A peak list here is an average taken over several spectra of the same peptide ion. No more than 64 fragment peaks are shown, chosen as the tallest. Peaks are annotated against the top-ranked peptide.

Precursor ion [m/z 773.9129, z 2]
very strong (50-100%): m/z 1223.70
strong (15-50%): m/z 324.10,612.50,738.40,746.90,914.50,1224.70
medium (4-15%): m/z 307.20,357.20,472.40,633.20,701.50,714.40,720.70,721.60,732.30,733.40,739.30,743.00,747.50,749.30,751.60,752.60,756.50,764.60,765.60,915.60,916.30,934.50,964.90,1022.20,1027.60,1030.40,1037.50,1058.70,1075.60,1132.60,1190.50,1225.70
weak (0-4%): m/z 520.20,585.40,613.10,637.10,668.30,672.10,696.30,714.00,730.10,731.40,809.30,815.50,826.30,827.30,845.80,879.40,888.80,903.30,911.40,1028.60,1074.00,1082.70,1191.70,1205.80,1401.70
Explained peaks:
mz,ion
357.20,y3 +PIK
472.40,y4 +D
585.40,y5 +I
714.40,y6 +E
914.50,y8 +SI
1027.60,y9 +I
1223.70,y11 +PV
612.50,y11(2+)
324.10,b2 +YC(+57.02)
520.20,b4 +PV
633.20,b5 +I
1075.60,b9
1190.50,b10 +D
696.30,y6-18
1205.80,y11-18
815.50,b7-18
934.50,a8
915.60,y8+i
1028.60,y9+i
1191.70,b10+i
1224.70,y11+i
Candidate: YC(+57.02)PVISIEIDPIK (prob. 99%)
Theoretical neutral mass: 1545.8113 Da
Share of listed intensity explained: 54%
Cleavages seen: 7 of 12
Protein match: Trimethylguanosine synthase (tgs1, Q09814)
Organism: Schizosaccharomyces pombe

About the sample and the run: Organism(s): Schizosaccharomyces pombe. Fragmentation type: CID. Fragments were measured at unit resolution, so match them within 0.5 m/z.